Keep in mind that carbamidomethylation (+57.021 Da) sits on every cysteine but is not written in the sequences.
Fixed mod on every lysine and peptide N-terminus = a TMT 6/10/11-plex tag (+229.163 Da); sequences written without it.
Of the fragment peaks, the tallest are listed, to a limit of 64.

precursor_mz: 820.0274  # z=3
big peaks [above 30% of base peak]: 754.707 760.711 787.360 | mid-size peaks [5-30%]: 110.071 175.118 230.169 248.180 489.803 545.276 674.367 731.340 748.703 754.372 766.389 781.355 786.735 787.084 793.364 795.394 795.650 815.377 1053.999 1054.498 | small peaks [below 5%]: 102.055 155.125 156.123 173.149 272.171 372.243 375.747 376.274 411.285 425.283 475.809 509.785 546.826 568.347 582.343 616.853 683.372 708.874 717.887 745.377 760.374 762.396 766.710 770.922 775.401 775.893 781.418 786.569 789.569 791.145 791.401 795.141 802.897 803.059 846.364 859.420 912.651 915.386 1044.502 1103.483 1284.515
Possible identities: {"YKVEGGAS(ph)DS(ph)DGEGGGAQR": "99%"}
Elemental formula: C89[13C]8H156N26[15N]2O42P2
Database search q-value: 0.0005
Protein match: ATP-dependent RNA helicase DDX54 isoform X1 (ddx54, A0AC58JHA3)
Location: 751-769
Organism: Danio rerio
Measured neutral mass: 2457.060 Da
Fragment annotation: 787.360: p-H3PO4³⁺; 731.340: y8; 230.169: tag ion; 489.803: b4²⁺; 175.118: y1; 674.367: b9-H3PO4²⁺; 545.276: y6; 815.377: b11-H3PO4²⁺; 582.343: b7²⁺; 616.853: b8-H3PO4²⁺; 846.364: y9; 915.386: y10-H3PO4; 546.826: b6²⁺; 375.747: b2²⁺; 425.283: b3²⁺; 102.055: immonium E

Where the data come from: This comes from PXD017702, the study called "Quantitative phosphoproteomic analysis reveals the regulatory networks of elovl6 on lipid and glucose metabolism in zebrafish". Organism of origin: Danio rerio. Sample details: material: liver; extract: IMAC phosphopeptide enrichment; tmt mix: wild type and elovl6 knockout livers. Proteolysis was carried out with trypsin. MS2 spectra: HCD, acquired on Q Exactive Plus.